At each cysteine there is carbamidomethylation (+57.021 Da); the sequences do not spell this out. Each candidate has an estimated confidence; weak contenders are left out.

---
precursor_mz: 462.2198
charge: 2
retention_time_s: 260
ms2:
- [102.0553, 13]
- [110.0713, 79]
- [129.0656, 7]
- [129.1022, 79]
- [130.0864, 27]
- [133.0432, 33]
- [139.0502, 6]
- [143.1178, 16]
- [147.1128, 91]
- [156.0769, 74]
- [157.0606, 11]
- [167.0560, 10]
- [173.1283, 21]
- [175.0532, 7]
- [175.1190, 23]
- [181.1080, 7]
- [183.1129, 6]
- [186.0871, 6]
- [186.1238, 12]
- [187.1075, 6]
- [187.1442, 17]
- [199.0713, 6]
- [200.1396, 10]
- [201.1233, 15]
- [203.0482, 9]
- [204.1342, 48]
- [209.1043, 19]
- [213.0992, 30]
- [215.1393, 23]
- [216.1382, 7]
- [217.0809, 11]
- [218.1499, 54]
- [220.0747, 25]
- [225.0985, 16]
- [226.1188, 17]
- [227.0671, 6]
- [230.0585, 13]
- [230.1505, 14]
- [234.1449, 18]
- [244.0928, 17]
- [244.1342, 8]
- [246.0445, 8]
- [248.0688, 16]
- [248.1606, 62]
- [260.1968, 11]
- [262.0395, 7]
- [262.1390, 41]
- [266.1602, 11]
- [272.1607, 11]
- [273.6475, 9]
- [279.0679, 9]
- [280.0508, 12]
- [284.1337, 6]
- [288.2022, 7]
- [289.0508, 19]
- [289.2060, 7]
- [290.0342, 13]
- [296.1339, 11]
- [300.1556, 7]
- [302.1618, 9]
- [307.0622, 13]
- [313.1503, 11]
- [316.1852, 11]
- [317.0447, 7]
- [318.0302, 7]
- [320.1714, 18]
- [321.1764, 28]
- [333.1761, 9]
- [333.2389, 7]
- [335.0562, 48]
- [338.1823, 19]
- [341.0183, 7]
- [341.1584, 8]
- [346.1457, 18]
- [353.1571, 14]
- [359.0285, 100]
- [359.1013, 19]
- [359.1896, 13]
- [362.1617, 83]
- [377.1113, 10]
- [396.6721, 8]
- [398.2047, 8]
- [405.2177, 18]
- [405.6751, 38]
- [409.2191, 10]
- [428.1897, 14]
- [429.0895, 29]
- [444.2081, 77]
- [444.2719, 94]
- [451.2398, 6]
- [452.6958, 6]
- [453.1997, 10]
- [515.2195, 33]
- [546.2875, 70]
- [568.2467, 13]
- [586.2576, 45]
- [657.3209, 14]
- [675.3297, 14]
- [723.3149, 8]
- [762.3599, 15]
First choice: LSHASSGAGH
Confidence: 99%
Modified residues: none
Formula: C37H58N14O14
Theoretical neutral mass: 922.4257 Da
Matched intensity: 26%
Bond coverage: 9 of 9
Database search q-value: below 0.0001
Protein match: Rap1 GTPase-activating protein 2 (RAP1GAP2, Q684P5)
Protein's organism: Homo sapiens
Observed mass: 922.425 Da
Residues the ladder does not order: none
Peak identities: Imm-H 110.0713, y1 156.0769, a2 173.1283, b2-H2O 183.1129, GAG internal 186.0871, b2 201.1233, y2 213.0992, y3 284.1337, SHA internal 296.1339, b3-H2O 320.1714, b3 338.1823, y4 341.1584, y8-H2O²⁺ 353.1571, y8²⁺ 362.1617, y9-H2O²⁺ 396.6721, y9²⁺ 405.6751, b4 409.2191, y5 428.1897, y6 515.2195, y7-H2O 568.2467, y7 586.2576, y8 723.3149

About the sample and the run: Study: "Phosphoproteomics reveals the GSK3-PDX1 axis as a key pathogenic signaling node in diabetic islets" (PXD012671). Species listed for the study: Homo sapiens and Mus musculus. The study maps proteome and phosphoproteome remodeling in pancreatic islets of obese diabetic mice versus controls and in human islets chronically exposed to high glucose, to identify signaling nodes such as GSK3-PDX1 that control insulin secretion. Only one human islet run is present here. The digesting enzyme was trypsin. MS2 spectra: HCD, acquired on Q Exactive.